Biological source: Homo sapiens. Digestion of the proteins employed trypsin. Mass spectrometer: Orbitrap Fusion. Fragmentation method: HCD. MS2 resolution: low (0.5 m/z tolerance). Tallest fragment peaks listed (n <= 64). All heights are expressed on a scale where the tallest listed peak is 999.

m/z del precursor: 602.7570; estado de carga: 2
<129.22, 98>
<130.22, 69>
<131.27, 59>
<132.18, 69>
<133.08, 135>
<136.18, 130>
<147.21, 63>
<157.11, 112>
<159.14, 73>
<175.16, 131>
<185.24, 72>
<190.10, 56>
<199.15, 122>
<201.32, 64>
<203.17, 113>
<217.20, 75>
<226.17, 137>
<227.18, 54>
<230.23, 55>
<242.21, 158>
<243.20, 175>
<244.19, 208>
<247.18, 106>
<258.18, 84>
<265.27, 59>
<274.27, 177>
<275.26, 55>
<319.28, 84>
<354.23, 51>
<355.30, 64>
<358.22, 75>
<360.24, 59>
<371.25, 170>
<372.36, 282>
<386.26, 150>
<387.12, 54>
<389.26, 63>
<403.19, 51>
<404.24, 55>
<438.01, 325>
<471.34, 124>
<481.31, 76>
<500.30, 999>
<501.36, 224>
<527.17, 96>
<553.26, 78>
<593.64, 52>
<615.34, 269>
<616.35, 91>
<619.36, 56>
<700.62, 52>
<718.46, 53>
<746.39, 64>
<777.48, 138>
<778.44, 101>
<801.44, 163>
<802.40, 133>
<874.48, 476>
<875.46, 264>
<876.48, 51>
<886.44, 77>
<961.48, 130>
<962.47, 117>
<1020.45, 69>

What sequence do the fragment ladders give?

Neutral precursor mass: 1203.499 Da, from m/z 602.7570 at charge 2+.

The y ladder begins at 19.018 (water plus a proton) and is read from the C-terminus:
y1 175.16: +156.14 = R
y2 274.27: +99.11 = V
y3 403.19: +128.92 = E
y4 500.30: +97.11 = P
y5 615.34: +115.04 = D
y6 801.44: +186.10 = W
y7 961.48: +160.04 = C(+57.02)
Going from the last y ion to the whole peptide (MH+): 243.03 = a gap that fits D + K/Q, or E + N, or G + W, or R + S (order open)

b ladder, starting at 1.007 for a proton, read from the N-terminus:
b2 244.19: +243.18 = a gap that fits D + K/Q, or E + N, or G + W, or R + S (order open)
b3 404.24: +160.05 = C(+57.02)

Partial sequence: [243.18]C[+57.0215]WDPEVR.

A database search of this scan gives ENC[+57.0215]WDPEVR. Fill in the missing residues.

243.18 = EN (calculated 243.086)
Total: 1203.498 Da calculated, 1203.499 Da from the precursor.

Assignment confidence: very high
Assigned peaks: 175.16 -> y1, 274.27 -> y2, 403.19 -> y3, 500.30 -> y4, 615.34 -> y5, 801.44 -> y6, 961.48 -> y7, 481.31 -> y7(2+), 244.19 -> b2, 404.24 -> b3, 157.11 -> y1-H2O, 226.17 -> b2-H2O, 386.26 -> y3-NH3 or b3-H2O, 159.14 -> imm W, 501.36 -> y4+i, 616.35 -> y5+i